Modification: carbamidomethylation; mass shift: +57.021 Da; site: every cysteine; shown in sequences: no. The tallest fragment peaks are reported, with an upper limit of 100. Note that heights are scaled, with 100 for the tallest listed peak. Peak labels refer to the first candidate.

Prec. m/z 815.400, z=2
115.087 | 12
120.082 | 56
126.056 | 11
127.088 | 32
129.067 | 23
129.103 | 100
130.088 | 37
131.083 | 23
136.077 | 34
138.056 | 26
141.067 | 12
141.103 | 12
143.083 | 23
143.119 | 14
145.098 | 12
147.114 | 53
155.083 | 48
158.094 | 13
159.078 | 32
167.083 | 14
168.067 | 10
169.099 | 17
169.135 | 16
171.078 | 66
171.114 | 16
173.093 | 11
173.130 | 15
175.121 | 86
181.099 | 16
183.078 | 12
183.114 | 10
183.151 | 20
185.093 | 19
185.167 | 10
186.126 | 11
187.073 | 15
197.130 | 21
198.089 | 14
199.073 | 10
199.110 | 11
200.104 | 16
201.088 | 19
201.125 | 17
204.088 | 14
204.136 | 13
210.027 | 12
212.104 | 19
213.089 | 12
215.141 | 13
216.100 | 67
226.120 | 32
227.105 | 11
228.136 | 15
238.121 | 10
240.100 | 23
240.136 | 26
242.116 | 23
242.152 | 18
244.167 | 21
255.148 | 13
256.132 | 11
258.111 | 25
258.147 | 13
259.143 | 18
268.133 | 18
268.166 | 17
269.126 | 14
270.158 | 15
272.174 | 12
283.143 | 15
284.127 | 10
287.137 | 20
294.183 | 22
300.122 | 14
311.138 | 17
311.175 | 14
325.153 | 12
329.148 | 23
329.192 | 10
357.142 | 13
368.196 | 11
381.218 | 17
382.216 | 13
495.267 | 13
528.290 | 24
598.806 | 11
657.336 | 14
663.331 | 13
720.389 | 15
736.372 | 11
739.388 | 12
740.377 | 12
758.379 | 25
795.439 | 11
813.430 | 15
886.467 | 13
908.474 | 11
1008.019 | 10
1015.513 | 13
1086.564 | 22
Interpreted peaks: y1 +K = 147.11, y2 +F = 294.18, y3 +S = 381.22, y4 +F = 528.29, y5 +E = 657.34, y6 +T = 758.38, y7 +K = 886.47, y8 +E = 1015.51, y9 +A = 1086.56, y13(2+) = 736.37, b2 +SA = 159.08, b3 +G = 216.10, b4 +A = 287.14, y1-18 = 129.10, y1-17 = 130.09, y6-18 = 740.38, y10-18(2+) = 598.81, y11-18(2+) = 663.33, b2-18 = 141.07, b3-18 = 198.09, b4-18 = 269.13, a2 = 131.08, a4 = 259.14, int. AGA = 200.10, int. GAE-18 = 240.10, int. GAE = 258.11, int. AEQ-18 = 311.14, int. AEQ = 329.15, F immonium = 120.08
Sequence: SAGAEQAEKTEFSFK, 99%
Elemental formula: C71H108N18O26
Organism: Rattus norvegicus
Order taken from the database: S1-A2, E5-Q6

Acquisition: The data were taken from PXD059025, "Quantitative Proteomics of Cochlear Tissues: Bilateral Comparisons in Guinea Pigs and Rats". Species in the dataset: Rattus norvegicus and Cavia porcellus. Sample details: run type: fraction series; material: cochlea (whole tissue); health: healthy; extract: SDS-PAGE in-gel trypsin digest; fraction: gel slice 2. The proteins underwent trypsin digestion. These are HCD spectra acquired on Q Exactive.